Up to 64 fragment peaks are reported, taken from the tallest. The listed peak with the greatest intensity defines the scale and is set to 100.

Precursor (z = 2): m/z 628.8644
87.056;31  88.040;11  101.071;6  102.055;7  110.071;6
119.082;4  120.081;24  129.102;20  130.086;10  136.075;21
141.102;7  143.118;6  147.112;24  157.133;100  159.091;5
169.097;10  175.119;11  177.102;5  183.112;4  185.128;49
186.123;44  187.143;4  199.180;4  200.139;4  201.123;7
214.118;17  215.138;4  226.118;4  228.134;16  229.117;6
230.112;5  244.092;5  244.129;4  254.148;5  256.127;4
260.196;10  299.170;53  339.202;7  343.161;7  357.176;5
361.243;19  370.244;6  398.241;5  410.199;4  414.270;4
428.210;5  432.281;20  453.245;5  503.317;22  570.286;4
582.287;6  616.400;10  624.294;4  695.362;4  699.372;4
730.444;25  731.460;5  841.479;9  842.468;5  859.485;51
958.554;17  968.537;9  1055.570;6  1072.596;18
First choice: ALNVENLAATIK
How sure: 99%
Modified residues: none | Chemical formula: C55H97N15O18 | Mass error: +0.5 ppm | Observed mass: 1255.714 Da
Marked peaks: y1 147.11, y2 260.20, y3 361.24, y4 432.28, y5 503.32, y6 616.40, y7 730.44, y8 859.49, y9 958.55, y10 1072.60, b2 185.13, b3 299.17, b4 398.24, y1-H2O 129.10, y1-NH3 130.09, y4-H2O 414.27, y8-H2O 841.48, y10-NH3 1055.57, b6-NH3 624.29, a2 157.13, a4 370.24, int NV-CO 186.12, int TI-CO 187.14, int LN-CO 200.14, int VE-CO 201.12, int NV 214.12, int TI 215.14, int AAT-H2O 226.12, int LN 228.13, int VE 229.12, int EN 244.09, int AAT 244.13, int NVE 343.16, int ENL 357.18, int ENLA 428.21, imm. N 87.06, imm. E 102.06

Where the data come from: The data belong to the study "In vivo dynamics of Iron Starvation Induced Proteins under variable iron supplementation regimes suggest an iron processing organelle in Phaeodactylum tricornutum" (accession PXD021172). The biological material was derived from Phaeodactylum tricornutum. Sample details: material: cells. Cleavage enzyme: trypsin. Instrument of acquisition: Q Exactive Plus.